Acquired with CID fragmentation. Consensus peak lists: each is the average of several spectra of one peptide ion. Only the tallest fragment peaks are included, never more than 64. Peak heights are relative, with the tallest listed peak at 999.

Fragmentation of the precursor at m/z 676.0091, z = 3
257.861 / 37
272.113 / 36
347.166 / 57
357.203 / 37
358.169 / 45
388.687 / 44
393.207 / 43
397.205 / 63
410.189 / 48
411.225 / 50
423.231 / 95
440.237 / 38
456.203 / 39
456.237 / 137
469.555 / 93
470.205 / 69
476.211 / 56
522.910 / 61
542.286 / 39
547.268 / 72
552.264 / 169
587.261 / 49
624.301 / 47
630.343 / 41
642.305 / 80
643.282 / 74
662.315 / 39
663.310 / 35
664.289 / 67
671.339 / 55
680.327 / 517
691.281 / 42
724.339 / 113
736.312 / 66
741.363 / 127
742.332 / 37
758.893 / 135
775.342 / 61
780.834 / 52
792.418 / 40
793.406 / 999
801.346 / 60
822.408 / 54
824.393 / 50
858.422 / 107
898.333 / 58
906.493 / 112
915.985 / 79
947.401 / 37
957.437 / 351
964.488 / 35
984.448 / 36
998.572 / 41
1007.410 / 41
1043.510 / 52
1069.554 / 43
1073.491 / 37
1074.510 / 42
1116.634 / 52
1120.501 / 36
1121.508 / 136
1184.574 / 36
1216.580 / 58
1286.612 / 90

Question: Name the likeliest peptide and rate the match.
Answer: VGDLAADVTDYLLQETFR, secure, 99%

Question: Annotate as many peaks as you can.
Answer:
ion	m/z
y(6)-NH3(2+)	388.687
y(6)(2+)	397.205
y(3)	423.231
b(5)	456.237
y(4)	552.264
b(7)-H2O	624.301
b(7)	642.305
y(5)-H2O	662.315
y(5)-NH3	663.310
y(5)	680.327
b(8)	741.363
y(6)	793.406
b(9)-H2O	824.393
y(7)	906.493
b(10)	957.437
y(8)	1069.554
b(11)	1120.501
y(9)	1184.574